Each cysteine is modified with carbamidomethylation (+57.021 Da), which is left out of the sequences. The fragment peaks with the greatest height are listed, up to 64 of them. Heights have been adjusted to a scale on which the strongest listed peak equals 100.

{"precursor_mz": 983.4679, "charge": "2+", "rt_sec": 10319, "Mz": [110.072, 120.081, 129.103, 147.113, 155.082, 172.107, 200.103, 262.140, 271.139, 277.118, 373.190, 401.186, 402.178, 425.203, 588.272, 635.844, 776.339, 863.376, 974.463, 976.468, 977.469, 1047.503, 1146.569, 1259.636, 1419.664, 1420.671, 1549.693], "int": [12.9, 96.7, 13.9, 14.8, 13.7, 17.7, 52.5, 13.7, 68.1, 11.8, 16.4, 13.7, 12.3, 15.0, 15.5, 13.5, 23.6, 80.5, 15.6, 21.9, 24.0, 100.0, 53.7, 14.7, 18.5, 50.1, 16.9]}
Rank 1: QAAFECLVAISSTYYDK
Confidence: 99%
Mods: only the fixed ones; Precursor mass error: +1.2 ppm; Share of listed intensity explained: 85%; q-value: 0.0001; Precursor neutral mass: 1964.921 Da; Stretches of unproven order: Q1-A2, F4-E5, S12-T13
Ions assigned:
| m/z | ion |
|---|---|
| 1047.503 | y(9) |
| 120.081 | immonium F |
| 863.376 | y(7) |
| 271.139 | b(3) |
| 1146.569 | y(10) |
| 200.103 | b(2) |
| 977.469 | y(8) iso1 |
| 776.339 | y(6) |
| 976.468 | y(8) |
| 1419.664 | y(12) |
| 172.107 | a(2) |
| 373.190 | internal CLV |
| 974.463 | prec-H2O^2 |
| 588.272 | y(4) |
| 425.203 | y(3) |
| 147.113 | y(1) |
| 1259.636 | y(11) |
| 129.103 | y(1)-H2O |
| 262.140 | y(2) |
| 401.186 | b(4)-NH3 |
| 277.118 | internal FE |

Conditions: The protein sample was treated with trypsin for digestion. MS/MS acquired on Q Exactive.